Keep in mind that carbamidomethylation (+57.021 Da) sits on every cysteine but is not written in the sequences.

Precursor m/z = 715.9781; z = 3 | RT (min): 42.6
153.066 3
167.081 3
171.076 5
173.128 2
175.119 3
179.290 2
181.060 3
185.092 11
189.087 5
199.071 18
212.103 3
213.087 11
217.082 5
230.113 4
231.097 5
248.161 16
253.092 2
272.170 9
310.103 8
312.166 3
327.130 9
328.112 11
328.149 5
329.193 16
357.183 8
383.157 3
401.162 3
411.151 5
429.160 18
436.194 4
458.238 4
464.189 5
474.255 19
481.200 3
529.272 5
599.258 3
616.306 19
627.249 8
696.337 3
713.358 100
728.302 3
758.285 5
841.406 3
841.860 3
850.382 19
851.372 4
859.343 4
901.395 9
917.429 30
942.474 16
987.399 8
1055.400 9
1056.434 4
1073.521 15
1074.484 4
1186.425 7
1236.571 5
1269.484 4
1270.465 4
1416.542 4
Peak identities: 175.119 (y1), 272.170 (y2), 329.193 (y3), 458.238 (y4), 529.272 (y5), 616.306 (y6), 713.358 (y7), 357.183 (y7²⁺), 841.406 (y8), 942.474 (y9), 1073.521 (y10), 1236.571 (y11), 850.382 (y15²⁺), 217.082 (b2), 312.166 (y3-NH3), 696.337 (y7-NH3), 841.860 (y15-NH3²⁺), 199.071 (b2-H2O), 328.112 (b3-H2O), 429.160 (b4-H2O), 1055.400 (b9-H2O), 1416.542 (b12-NH3), 189.087 (a2), 167.081 (int PS-H2O), 185.092 (int PS), 212.103 (int PN), 213.087 (int ET-H2O), 230.113 (int TQ), 231.097 (int ET), 253.092 (int DH), 327.130 (int PND), 328.149 (int ETP), 464.189 (int PNDH), 627.249 (int PNDHY)
Proposed peptide: ESETPNDHYMTQPSAEGPR - 0.99
Modifications: none; Chemical formula: C88H132N26O35S; Error: +2.6 ppm; Intensity explained: 69%; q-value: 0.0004; Observed mass: 2144.912 Da

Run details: The peptides come from proteins digested with trypsin. What were the spectra measured on? Q Exactive.